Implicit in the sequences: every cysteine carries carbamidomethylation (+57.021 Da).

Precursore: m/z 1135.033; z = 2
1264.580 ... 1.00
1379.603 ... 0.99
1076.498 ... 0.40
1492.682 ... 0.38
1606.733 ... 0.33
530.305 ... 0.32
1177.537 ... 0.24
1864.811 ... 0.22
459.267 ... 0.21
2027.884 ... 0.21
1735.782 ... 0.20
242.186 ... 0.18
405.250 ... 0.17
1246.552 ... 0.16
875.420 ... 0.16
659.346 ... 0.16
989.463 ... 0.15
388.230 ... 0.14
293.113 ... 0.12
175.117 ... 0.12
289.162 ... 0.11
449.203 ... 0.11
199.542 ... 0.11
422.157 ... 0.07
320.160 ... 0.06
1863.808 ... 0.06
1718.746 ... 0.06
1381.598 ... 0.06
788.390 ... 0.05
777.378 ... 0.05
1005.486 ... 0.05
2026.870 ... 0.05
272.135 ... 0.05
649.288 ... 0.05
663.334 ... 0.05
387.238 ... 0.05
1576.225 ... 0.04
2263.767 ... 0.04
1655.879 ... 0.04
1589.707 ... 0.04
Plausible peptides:
  LKYEENLDSTSNSEEAAVNR - 99%
Modifications: none
Formula: C93H149N27O39
Theoretical neutral mass: 2268.0506 Da
Matched intensity: 90%
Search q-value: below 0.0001
Neutral mass: 2268.051 Da
Interpreted peaks: y1 +R (175.117), y2 +N (289.162), y3 +V (388.230), y4 +A (459.267), y5 +A (530.305), y6 +E (659.346), y7 +E (788.390), y8 +S (875.420), y9 +N (989.463), y10 +S (1076.498), y11 +T (1177.537), y12 +S (1264.580), y13 +D (1379.603), y14 +L (1492.682), y15 +N (1606.733), y16 +E (1735.782), y17 +E (1864.811), y18 +Y (2027.884), b2 +LK (242.186), b3 +Y (405.250), b5 +EE (663.334), b6 +N (777.378), b8 +LD (1005.486), y2-NH3 (272.135), y15-NH3 (1589.707), y16-NH3 (1718.746), b3-H2O (387.238), b17-H2O (1863.808), internal YE (293.113), internal YEE (422.157)

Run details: The sample was taken from Schistosoma mansoni. Conditions of this sample: material: esophageal fragment; time: adult, 45 days after mouse infection. The digestion used trypsin.